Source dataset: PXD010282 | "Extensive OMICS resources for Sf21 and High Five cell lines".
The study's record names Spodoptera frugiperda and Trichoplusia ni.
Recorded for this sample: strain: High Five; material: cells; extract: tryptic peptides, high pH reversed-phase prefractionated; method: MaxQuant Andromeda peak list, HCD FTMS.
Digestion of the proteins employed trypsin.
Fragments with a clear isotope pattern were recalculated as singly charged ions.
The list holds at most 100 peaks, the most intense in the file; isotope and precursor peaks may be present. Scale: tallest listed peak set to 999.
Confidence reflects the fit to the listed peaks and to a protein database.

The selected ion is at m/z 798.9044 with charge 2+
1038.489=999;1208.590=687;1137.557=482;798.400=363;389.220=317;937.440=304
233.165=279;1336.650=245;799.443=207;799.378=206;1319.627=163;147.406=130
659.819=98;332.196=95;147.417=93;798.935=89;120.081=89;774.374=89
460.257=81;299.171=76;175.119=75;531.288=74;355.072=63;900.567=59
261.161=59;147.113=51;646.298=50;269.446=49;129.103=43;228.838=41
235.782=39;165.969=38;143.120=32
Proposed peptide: FIQAVTYQDNLER
Match probability: 99%
Chemical formula: C71H109N19O23 | Precursor error: -0.1 ppm | Share of listed intensity explained: 71% | Bonds covered: 8 of 12 | Source protein: UPF0505 protein C16orf62 isoform X1 (LOC113506992, A0A7E5WZI7) | Residues: 627-639 | Protein's organism: Trichoplusia ni | Observed mass: 1595.794 Da
Assignments: 175.119 is y1; 531.288 is y4; 774.374 is y6; 937.440 is y7; 1038.489 is y8; 1137.557 is y9; 1208.590 is y10; 1336.650 is y11; 261.161 is b2; 389.220 is b3; 460.257 is b4; 1319.627 is y11-NH3; 659.819 is y11-H2O 2+; 233.165 is a2; 299.171 is int QAV; 120.081 is immonium F